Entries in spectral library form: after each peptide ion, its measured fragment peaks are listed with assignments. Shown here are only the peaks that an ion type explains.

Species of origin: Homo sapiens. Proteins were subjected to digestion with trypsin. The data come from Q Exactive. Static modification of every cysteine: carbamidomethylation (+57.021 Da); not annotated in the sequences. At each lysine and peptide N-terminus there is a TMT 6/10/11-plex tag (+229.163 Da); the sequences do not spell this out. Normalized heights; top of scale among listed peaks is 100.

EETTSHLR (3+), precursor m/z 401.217
(102.055 | 19) (immonium E)
(110.071 | 73) (immonium H)
(112.085 | 4) (immonium R-NH3)
(158.092 | 12) (y1-NH3)
(175.119 | 70) (y1)
(197.103 | 7) (int SH-CO)
(207.088 | 7) (int SH-H2O)
(223.155 | 15) (int HL-CO)
(225.098 | 45) (int SH)
(230.170 | 44) (cleaved tag)
(251.150 | 16) (int HL)
(271.177 | 13) (y2-NH3)
(288.203 | 58) (y2)
(308.135 | 5) (int TSH-H2O)
(320.172 | 3) (int SHL-H2O)
(326.146 | 5) (int TSH)
(331.218 | 41) (a1)
(338.182 | 10) (int SHL)
(359.213 | 100) (b1)
(408.235 | 10) (y3-NH3)
(425.262 | 64) (y3)
(460.260 | 50) (a2)
(470.245 | 3) (b2-H2O)
(488.255 | 86) (b2)
(494.283 | 9) (y4-H2O)
(512.294 | 48) (y4)
(561.308 | 19) (a3)
(571.293 | 25) (b3-H2O)
(589.303 | 27) (b3)
(595.331 | 3) (y5-H2O)
(613.341 | 14) (y5)
(662.356 | 5) (a4)
(672.340 | 7) (b4-H2O)
(690.350 | 6) (b4)
(714.389 | 3) (y6)
(759.372 | 3) (b5-H2O)
Match confidence: almost certain

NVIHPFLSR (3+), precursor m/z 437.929
(110.071 | 91) (immonium H)
(111.073 | 3) (immonium H isotope)
(112.087 | 4) (immonium R-NH3)
(120.081 | 8) (immonium F)
(157.108 | 1) (y1-H2O)
(158.092 | 8) (y1-NH3)
(173.128 | 1) (int LS-CO)
(175.119 | 22) (y1)
(201.123 | 3) (int LS)
(230.170 | 15) (cleaved tag)
(233.165 | 7) (int FL-CO)
(235.119 | 2) (int HP)
(244.140 | 2) (y2-H2O)
(245.127 | 32) (y2-NH3)
(261.159 | 4) (int FL)
(316.218 | 11) (a1)
(344.213 | 89) (b1)
(348.192 | 1) (int FLS)
(357.225 | 2) (y3-H2O)
(358.210 | 11) (y3-NH3)
(369.706 | 2) (y6-H2O++)
(375.235 | 22) (y3)
(415.286 | 57) (a2)
(443.281 | 100) (b2)
(445.245 | 1) (int PFLS)
(504.292 | 2) (y4-H2O)
(505.276 | 5) (y4-NH3)
(522.303 | 42) (y4)
(528.370 | 10) (a3)
(556.365 | 38) (b3)
(601.346 | 4) (y5-H2O)
(619.356 | 41) (y5)
(665.429 | 3) (a4)
(693.423 | 4) (b4)
(756.414 | 3) (y6)
Match confidence: almost certain

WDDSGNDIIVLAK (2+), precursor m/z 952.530
(227.175 | 2) (int II)
(230.077 | 2) (int ND)
(230.170 | 72) (cleaved tag)
(287.098 | 2) (int GND)
(343.161 | 2) (int NDI)
(374.131 | 5) (int DSGN)
(376.276 | 25) (y1)
(388.255 | 7) (a1)
(400.183 | 1) (int GNDI)
(416.249 | 11) (b1)
(447.312 | 22) (y2)
(531.276 | 27) (b2)
(560.397 | 19) (y3)
(646.303 | 43) (b3)
(659.465 | 16) (y4)
(705.340 | 3) (a4)
(733.335 | 9) (b4)
(772.549 | 9) (y5)
(790.356 | 7) (b5)
(876.405 | 3) (a6)
(885.633 | 5) (y6)
(904.399 | 10) (b6)
(943.526 | 2) (precursor-H2O++)
(1000.653 | 2) (y7)
(1001.415 | 6) (b7-H2O)
(1002.397 | 4) (b7-NH3)
(1019.425 | 100) (b7)
(1104.515 | 4) (a8)
(1114.497 | 2) (b8-H2O)
(1115.476 | 2) (b8-NH3)
(1132.510 | 39) (b8)
(1171.727 | 2) (y9)
(1217.599 | 4) (a9)
(1227.580 | 3) (b9-H2O)
(1245.591 | 26) (b9)
(1258.757 | 2) (y10)
(1316.667 | 3) (a10)
(1344.663 | 11) (b10)
(1457.745 | 4) (b11)
Match confidence: almost certain

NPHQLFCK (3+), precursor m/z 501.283
(101.071 | 24) (immonium Q)
(110.071 | 46) (immonium H)
(120.081 | 17) (immonium F)
(133.043 | 4) (immonium C(cam))
(207.124 | 9) (int PH-CO)
(230.170 | 92) (cleaved tag)
(235.119 | 8) (int PH)
(266.125 | 3) (int HQ)
(316.218 | 13) (a1)
(344.213 | 100) (b1)
(363.178 | 3) (int PHQ)
(376.276 | 39) (y1)
(413.271 | 3) (a2)
(441.266 | 45) (b2)
(536.306 | 50) (y2)
(550.330 | 30) (a3)
(578.325 | 65) (b3)
(678.388 | 9) (a4)
(683.375 | 35) (y3)
(706.384 | 39) (b4)
(796.459 | 17) (y4)
(907.492 | 7) (y5-NH3)
(924.518 | 3) (y5)
Match confidence: almost certain

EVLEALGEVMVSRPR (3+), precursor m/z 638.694
(187.071 | 10) (int GE)
(201.087 | 5) (int EA)
(230.170 | 38) (cleaved tag)
(255.145 | 9) (y2-NH3)
(272.172 | 16) (y2)
(286.140 | 5) (int GEV)
(300.155 | 6) (int LGE)
(331.218 | 9) (a1)
(359.212 | 22) (b1)
(373.210 | 9) (y6++)
(430.286 | 7) (a2)
(458.281 | 38) (b2)
(498.278 | 13) (y4-NH3)
(515.305 | 11) (y4)
(571.366 | 34) (b3)
(597.347 | 22) (y5-NH3)
(607.837 | 9) (y11++)
(614.374 | 14) (y5)
(672.355 | 6) (y12++)
(672.411 | 7) (a4)
(700.409 | 93) (b4)
(745.413 | 24) (y6)
(771.445 | 100) (b5)
(827.455 | 10) (y7-NH3)
(844.482 | 38) (y7)
(884.529 | 21) (b6)
(941.550 | 24) (b7)
(956.500 | 6) (y8-NH3)
(1013.521 | 27) (y9-NH3)
(1030.547 | 32) (y9)
(1042.599 | 8) (a8)
(1070.596 | 34) (b8)
(1126.602 | 7) (y10-NH3)
(1197.638 | 7) (y11-NH3)
(1555.865 | 15) (y14)
Match confidence: almost certain